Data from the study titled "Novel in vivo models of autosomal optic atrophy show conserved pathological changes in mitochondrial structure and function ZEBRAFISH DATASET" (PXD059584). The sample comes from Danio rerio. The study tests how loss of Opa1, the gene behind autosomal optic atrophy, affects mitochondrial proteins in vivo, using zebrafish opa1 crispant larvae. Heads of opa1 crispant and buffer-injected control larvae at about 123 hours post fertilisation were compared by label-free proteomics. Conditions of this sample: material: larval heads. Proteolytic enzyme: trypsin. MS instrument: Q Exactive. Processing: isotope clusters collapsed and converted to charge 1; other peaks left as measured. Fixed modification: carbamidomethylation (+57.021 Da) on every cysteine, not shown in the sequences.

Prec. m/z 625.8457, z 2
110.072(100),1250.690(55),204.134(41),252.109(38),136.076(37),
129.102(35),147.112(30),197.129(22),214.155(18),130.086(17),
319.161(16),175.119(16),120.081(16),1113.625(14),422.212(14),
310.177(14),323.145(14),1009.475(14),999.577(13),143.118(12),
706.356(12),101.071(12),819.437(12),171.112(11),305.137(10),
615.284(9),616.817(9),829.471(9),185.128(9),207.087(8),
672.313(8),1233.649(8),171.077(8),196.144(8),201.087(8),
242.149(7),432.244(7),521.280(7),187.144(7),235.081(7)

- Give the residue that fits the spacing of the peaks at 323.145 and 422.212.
  The separation is 99.067, consistent with valine (V) at residue mass 99.068.

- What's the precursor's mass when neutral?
  In daltons, 1249.677, from (m/z − 1.00728) × 2.

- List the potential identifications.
  HNAVVQGLIDGK
Est. probability: 99%

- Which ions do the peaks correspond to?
  y1 +K	147.112
y2 +G	204.134
y3 +D	319.161
y4 +I	432.244
y8	829.471
y10 +AV	999.577
y11 +N	1113.625
b2 +HN	252.109
b3 +A	323.145
b4 +V	422.212
b5 +V	521.280
b7 +QG	706.356
b8 +L	819.437
y1-H2O	129.102
y1-NH3	130.086
b2-NH3	235.081
b3-H2O	305.137
int AV-CO	143.118
int AV	171.112
imm. Q	101.071
imm. H	110.072

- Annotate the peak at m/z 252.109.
  m/z 252.109 represents b2, namely the first 2 residues (HN), charge 1+.